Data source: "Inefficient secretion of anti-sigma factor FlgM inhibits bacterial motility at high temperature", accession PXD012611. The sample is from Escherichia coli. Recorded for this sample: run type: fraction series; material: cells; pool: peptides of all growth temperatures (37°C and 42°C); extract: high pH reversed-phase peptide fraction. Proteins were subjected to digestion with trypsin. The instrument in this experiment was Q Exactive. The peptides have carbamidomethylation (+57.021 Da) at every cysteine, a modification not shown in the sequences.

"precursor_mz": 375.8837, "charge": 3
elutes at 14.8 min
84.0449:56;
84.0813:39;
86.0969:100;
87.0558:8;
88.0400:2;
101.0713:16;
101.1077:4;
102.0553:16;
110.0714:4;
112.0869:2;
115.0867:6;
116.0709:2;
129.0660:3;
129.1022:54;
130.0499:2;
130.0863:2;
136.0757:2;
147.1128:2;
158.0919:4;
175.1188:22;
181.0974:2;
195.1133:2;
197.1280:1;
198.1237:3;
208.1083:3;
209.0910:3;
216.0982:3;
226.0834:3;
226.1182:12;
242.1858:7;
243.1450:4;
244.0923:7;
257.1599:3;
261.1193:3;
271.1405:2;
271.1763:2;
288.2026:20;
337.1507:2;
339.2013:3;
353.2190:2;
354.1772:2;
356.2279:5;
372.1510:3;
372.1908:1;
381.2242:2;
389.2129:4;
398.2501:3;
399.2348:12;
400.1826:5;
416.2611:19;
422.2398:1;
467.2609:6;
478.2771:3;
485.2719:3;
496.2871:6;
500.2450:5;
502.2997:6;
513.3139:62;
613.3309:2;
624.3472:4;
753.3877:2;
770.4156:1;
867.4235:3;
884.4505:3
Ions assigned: 86.10: imm. L/I, 513.31: y4, 84.04: imm. E-H2O, 84.08: imm. K-NH3, 175.12: y1, 288.20: y2, 416.26: y3, 101.07: imm. Q, 102.06: imm. E, 226.12: internal-QP, 399.23: y3-NH3, 87.06: imm. N, 244.09: internal-NE, 242.19: b2, 467.26: b4-H2O, 496.29: y4-NH3, 356.23: b3, 500.25: internal-KNEQ, 158.09: y1-NH3, 624.35: y5-NH3, 243.15: internal-KN, 101.11: imm. K, 485.27: b4, 216.10: internal-NE-CO, 339.20: b3-NH3, 257.16: y4 2+, 226.08: internal-NE-H2O, 398.25: y3-H2O, 372.15: internal-NEQ, 884.45: y7, 867.42: y7-NH3, 198.12: internal-QP-CO, 354.18: internal-QPQ, 271.18: y2-NH3, 753.39: y6-NH3, 613.33: b5, 112.09: imm. R-NH3, 770.42: y6
Hits:
- LKNEQPQIR | 98%
Modifications: none | Precursor mass error: -0.8 ppm | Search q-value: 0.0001 | Protein: Intermembrane phospholipid transport system binding protein MlaC (mlaC, P0ADV7) | Taxon: Escherichia coli | Precursor neutral mass: 1124.629 Da